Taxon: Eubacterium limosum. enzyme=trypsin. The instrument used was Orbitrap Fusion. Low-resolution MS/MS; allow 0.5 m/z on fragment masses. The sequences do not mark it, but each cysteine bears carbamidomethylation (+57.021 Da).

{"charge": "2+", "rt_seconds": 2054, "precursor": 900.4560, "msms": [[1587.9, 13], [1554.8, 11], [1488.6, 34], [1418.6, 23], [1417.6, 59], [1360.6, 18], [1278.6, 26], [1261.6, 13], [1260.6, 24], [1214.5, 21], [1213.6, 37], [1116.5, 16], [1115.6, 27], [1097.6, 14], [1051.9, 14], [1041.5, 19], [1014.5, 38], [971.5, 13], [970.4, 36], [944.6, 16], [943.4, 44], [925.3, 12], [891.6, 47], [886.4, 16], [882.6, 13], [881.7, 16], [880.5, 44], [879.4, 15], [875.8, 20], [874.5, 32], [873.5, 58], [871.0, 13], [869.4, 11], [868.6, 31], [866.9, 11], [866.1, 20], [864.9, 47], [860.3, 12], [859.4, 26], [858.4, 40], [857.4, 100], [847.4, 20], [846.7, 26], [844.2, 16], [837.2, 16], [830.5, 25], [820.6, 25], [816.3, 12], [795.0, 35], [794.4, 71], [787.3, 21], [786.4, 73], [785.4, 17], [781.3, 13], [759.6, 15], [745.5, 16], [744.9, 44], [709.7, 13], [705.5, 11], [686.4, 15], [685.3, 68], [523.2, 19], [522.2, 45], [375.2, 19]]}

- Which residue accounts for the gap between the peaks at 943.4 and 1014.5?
  The distance between the peaks is 71.1, which fits the residue mass of alanine (A), 71.0.

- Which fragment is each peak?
  857.4: y_7, 786.4: y_6, 794.4: y_15++, 685.3: y_5, 1417.6: y_13, 891.6: precursor-H2O++, 522.2: y_4, 744.9: y_14++, 943.4: b_10, 858.4: y_7 13C, 1014.5: b_11, 1213.6: y_11, 970.4: y_8, 1488.6: y_14, 1115.6: b_12, 1278.6: b_13, 830.5: b_9, 1260.6: b_13-H2O, 1418.6: y_13 13C, 787.3: y_6 13C, 1214.5: y_11 13C, 1041.5: y_9, 375.2: y_3, 523.2: y_4 13C, 1360.6: y_12, 1116.5: b_12 13C, 686.4: y_5 13C, 1097.6: b_12-H2O, 971.5: y_8 13C, 1261.6: b_13-H2O 13C, 1587.9: y_15, 1554.8: b_15

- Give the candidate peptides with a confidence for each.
    LVVAGM(ox)GDALATYFEAR, 99%

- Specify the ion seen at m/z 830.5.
  That peak, m/z 830.5, is b_9: the first 9 residues (LVVAGMGDA), charge 1+.

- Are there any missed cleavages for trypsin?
  None were missed.